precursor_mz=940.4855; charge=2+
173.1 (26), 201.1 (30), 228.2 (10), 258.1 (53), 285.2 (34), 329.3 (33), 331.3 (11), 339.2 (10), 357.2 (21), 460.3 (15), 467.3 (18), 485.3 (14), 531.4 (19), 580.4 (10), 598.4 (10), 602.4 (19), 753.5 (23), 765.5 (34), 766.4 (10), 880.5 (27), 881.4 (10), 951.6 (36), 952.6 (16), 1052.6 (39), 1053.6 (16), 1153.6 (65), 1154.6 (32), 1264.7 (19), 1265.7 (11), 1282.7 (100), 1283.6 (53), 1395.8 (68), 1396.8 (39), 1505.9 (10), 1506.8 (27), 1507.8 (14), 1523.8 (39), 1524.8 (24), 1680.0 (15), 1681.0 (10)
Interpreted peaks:
173.1,a2
201.1,b2
258.1,b3
329.3,a4
331.3,y3
339.2,b4-H2O
357.2,b4
460.3,y4
467.3,b5-H2O
485.3,b5
531.4,y5
580.4,b6-H2O
598.4,b6
602.4,y6
753.5,y14-H2O++
765.5,y7
766.4,y7 iso1
880.5,y8
881.4,y8 iso1
951.6,y9
952.6,y9 iso1
1052.6,y10
1053.6,y10 iso1
1153.6,y11
1154.6,y11 iso1
1264.7,y12-H2O
1282.7,y12
1283.6,y12 iso1
1395.8,y13
1396.8,y13 iso1
1505.9,y14-H2O
1506.8,y14-NH3
1507.8,y14-NH3 iso1
1523.8,y14
1524.8,y14 iso1
1680.0,y16
1681.0,y16 iso1
Best hit: TVGVQIETTADYAAEALK
Certainty: almost certain
Modifications: none
Calculated monoisotopic mass: 1878.9575 Da
Backbone bonds with an ion: 14 of 17
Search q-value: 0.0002
Neutral mass: 1878.956 Da

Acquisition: Pooled cell aggregates bead-beaten, 30 kDa filter washed, FASP with DTT/iodoacetamide and trypsin; nanoLC C18 30 min gradient, Orbitrap Fusion Lumos positive ESI data-dependent acquisition, label-free. Conditions of this sample: organism: enrichment culture (Acetobacterium wieringae and Comamonas sp.); material: cells; medium: H2/bicarbonate minimal medium; treatment: no isoprene; time: 10 days. Protease used: trypsin. MS2 spectra: HCD, acquired on Orbitrap Fusion Lumos. Expect fragment mass errors of up to 0.5 m/z.